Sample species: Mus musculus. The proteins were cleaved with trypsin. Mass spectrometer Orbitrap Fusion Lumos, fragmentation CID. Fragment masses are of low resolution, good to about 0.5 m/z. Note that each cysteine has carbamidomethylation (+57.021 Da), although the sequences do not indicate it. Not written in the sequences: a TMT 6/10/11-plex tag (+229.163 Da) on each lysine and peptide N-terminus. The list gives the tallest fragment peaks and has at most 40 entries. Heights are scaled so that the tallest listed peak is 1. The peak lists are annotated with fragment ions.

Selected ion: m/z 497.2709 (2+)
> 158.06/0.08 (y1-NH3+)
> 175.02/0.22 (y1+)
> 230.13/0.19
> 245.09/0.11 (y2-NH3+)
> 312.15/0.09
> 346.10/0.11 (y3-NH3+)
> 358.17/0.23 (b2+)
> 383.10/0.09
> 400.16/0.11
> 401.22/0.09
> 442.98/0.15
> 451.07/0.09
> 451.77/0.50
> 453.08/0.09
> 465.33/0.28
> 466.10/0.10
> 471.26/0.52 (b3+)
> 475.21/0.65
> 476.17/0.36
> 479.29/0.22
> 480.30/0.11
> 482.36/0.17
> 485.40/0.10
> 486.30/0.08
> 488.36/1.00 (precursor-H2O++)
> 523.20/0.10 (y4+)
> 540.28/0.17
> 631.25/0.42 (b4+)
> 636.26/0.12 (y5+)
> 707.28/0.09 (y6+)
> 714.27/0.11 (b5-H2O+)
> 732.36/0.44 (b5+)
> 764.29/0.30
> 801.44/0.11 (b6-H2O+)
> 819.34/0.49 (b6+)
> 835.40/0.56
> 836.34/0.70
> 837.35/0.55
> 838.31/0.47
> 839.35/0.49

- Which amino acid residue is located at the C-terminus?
  Residue: arginine (R).

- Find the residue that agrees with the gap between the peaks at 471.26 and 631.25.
  A residue mass of 160.03, that of cysteine (C) with carbamidomethylation, matches the observed gap of 159.99.

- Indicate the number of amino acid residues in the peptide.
  Its length is 7 residues.

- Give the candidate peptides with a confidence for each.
  GAICTSR
Confidence: almost certain

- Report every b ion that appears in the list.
  b2, b3, b4, b5 and b6.

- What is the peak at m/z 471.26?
  The signal at m/z 471.26 is annotated b3+: the first 3 residues (GAI), charge 1+.

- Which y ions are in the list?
  y1, y4, y5 and y6.